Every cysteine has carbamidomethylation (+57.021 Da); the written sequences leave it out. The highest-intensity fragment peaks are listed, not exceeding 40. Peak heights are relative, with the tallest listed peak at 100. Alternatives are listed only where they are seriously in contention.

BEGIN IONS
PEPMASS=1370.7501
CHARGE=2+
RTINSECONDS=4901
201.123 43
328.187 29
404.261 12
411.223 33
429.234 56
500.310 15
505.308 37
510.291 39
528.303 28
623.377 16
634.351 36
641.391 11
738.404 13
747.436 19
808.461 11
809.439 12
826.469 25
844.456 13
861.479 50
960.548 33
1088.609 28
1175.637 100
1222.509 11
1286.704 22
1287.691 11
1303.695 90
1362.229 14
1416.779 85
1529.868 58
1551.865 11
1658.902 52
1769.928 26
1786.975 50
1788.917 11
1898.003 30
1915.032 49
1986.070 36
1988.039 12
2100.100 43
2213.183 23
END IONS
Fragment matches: 404.261 = y3+ +TKR, 505.308 = y4+ +T, 634.351 = y5+ +E, 747.436 = y6+ +L, 861.479 = y7+ +N, 960.548 = y8+ +V, 1088.609 = y9+ +Q, 1175.637 = y10+ +S, 1303.695 = y11+ +Q, 1416.779 = y12+ +L, 1529.868 = y13+ +L, 1658.902 = y14+ +E, 1786.975 = y15+ +Q, 1915.032 = y16+ +Q, 1986.070 = y17+ +A, 2100.100 = y18+ +N, 2213.183 = y19+ +L, 201.123 = b2+ +TV, 429.234 = b4+ +LD, 528.303 = b5+ +V, 641.391 = b6+ +L, 826.469 = b8+ +NA, 844.456 = y7-NH3+, 1769.928 = y15-NH3+, 1898.003 = y16-NH3+, 411.223 = b4-H2O+, 510.291 = b5-H2O+, 623.377 = b6-H2O+, 738.404 = b7-NH3+, 808.461 = b8-H2O+, 809.439 = b8-NH3+, 500.310 = a5+, 1362.229 = precursor-NH3++, 328.187 = int. VLD
Possible identities: {"TVLDVLNAQQELLQSQVNLETTKR": "confident"}
Molecular formula: C117H202N34O41; Theoretical neutral mass: 2739.4767 Da; Precursor mass error: +3.3 ppm; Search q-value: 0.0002; From protein: Outer membrane protein (SAMN04488557_1836, A0A1I7NEL3); Position in protein: 402-425; Neutral mass: 2739.486 Da

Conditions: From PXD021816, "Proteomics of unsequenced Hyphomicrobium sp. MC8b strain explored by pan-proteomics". The biological source of the sample is Hyphomicrobium sp. MC8b. Sample conditions: strain: MC8b; material: cells; medium: mineral minimal medium; time: exponential phase; genome: PRJEB40967. The digestion used trypsin. MS/MS acquired on Q Exactive HF.